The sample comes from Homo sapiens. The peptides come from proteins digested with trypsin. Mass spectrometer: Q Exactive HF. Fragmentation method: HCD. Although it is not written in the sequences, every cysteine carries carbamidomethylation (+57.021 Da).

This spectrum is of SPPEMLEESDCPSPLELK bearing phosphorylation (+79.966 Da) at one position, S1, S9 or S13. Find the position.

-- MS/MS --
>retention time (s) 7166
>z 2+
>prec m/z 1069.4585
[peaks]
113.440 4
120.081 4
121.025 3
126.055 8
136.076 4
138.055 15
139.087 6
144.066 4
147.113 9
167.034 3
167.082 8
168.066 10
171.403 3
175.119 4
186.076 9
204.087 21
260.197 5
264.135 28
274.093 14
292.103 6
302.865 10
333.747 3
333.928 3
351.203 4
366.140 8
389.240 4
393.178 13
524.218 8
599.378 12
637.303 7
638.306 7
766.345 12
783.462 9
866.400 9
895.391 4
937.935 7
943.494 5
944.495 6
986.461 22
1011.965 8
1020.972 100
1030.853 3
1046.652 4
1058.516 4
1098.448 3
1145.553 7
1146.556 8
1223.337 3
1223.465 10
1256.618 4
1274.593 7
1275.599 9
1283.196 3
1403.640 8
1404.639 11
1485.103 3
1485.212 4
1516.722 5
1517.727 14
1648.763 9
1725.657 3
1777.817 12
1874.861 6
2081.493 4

It is on S1, making the peptide S(ph)PPEMLEESDCPSPLELK. Take y_10 at 1145.553, y_11 at 1274.593 and y_12 at 1403.640: this evidence fits S1 and not S9. Localization to S1 is in line with y_7 at 783.462, y_11 at 1274.593 and y_12 at 1403.640; localization to S13 is not.

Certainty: 0.99
Assignments: 147.11 (y_1), 167.08 (b_2-H3PO4), 260.20 (y_2), 264.14 (b_3-H3PO4), 389.24 (y_3), 393.18 (b_4-H3PO4), 524.22 (b_5-H3PO4), 599.38 (y_5), 637.30 (b_6-H3PO4), 766.35 (b_7-H3PO4), 783.46 (y_7), 895.39 (b_8-H3PO4), 943.49 (y_8), 944.50 (y_8 isotope), 1058.52 (y_9), 1145.55 (y_10), 1146.56 (y_10 isotope), 1274.59 (y_11), 1275.60 (y_11 isotope), 1403.64 (y_12), 1404.64 (y_12 isotope), 1516.72 (y_13)